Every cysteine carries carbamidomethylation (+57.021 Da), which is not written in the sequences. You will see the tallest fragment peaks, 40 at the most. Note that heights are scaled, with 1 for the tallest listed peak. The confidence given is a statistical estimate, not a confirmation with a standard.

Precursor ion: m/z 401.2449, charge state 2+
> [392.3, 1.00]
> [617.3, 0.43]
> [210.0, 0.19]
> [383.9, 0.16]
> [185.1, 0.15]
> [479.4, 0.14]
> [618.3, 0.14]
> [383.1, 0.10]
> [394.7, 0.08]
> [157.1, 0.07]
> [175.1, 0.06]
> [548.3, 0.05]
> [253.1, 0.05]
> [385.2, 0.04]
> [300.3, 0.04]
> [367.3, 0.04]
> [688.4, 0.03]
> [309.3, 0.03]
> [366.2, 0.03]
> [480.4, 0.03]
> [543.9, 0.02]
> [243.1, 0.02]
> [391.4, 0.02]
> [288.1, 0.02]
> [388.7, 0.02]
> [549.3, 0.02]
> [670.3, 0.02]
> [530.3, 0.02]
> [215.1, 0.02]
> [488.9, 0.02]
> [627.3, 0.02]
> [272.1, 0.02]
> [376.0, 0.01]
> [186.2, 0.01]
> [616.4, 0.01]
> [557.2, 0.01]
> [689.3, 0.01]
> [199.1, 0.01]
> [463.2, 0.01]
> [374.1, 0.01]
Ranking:
1) LASELLR (0.70)
Measured neutral mass: 800.475 Da
Peak annotations: 175.1 = y1, 185.1 = b2, 288.1 = y2, 309.3 = y5^2, 383.1 = b4-H2O, 392.3 = p-H2O^2, 617.3 = y5, 618.3 = y5 iso1, 627.3 = b6, 670.3 = y6-H2O, 688.4 = y6, 689.3 = y6 iso1

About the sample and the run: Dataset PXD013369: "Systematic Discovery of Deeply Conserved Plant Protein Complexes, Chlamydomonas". Species sampled: Chlamydomonas reinhardtii. Sample details: run type: fraction series; strain: UTEX 2337 (cell wall-less); material: whole cells; extract: nuclear extract (CelLytic PN kit); method: size exclusion fractionation (BioSep-SEC-s4000), Orbitrap Fusion; fraction: 14. Digestion: trypsin. Expect fragment mass errors of up to 0.5 m/z.